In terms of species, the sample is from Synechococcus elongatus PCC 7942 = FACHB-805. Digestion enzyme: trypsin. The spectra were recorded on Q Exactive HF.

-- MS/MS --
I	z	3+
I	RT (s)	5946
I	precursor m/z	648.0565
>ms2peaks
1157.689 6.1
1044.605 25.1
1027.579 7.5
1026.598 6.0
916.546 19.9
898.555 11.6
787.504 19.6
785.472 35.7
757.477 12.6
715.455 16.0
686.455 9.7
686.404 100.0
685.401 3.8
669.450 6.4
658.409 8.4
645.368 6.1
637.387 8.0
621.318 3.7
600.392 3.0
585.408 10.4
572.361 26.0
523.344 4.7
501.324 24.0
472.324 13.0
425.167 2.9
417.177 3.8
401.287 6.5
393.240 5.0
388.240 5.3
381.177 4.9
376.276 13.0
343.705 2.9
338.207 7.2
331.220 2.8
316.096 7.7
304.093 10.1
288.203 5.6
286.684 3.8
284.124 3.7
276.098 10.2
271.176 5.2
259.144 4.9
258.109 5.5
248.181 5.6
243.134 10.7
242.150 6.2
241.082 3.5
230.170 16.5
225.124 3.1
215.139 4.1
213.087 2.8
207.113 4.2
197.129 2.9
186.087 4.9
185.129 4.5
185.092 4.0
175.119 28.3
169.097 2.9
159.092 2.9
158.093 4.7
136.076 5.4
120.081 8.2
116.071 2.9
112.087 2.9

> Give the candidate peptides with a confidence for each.
(+229.16)-TGLANVLQETTLALLR (confident, 99%)

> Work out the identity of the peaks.
m/z 112.09: imm. R-NH3
m/z 158.09: y_1-NH3
m/z 175.12: y_1
m/z 185.13: int LA
m/z 186.09: int AN
m/z 197.13: int TL-H2O
m/z 215.14: int TL
m/z 230.17: cleaved tag
m/z 242.15: int LQ
m/z 258.11: int QE
m/z 271.18: y_2-NH3
m/z 288.20: y_2
m/z 331.22: b_1
m/z 388.24: b_2
m/z 401.29: y_3
m/z 472.32: y_4
m/z 501.32: b_3
m/z 572.36: b_4
m/z 585.41: y_5
m/z 658.41: a_5
m/z 686.40: b_5
m/z 686.46: y_6
m/z 757.48: a_6
m/z 785.47: b_6
m/z 787.50: y_7
m/z 898.56: b_7
m/z 916.55: y_8
m/z 1027.58: y_9-NH3
m/z 1044.61: y_9
m/z 1157.69: y_10

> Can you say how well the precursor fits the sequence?
The calculated m/z is 648.0560, so the error is +0.8 ppm.

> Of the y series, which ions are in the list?
y1, y2, y3, y4, y5, y6, y7, y8, y9 and y10.

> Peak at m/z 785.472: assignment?
m/z 785.472, ion b_6, the first 6 residues (TGLANV), charge 1+.

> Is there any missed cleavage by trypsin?
Missed sites: 0.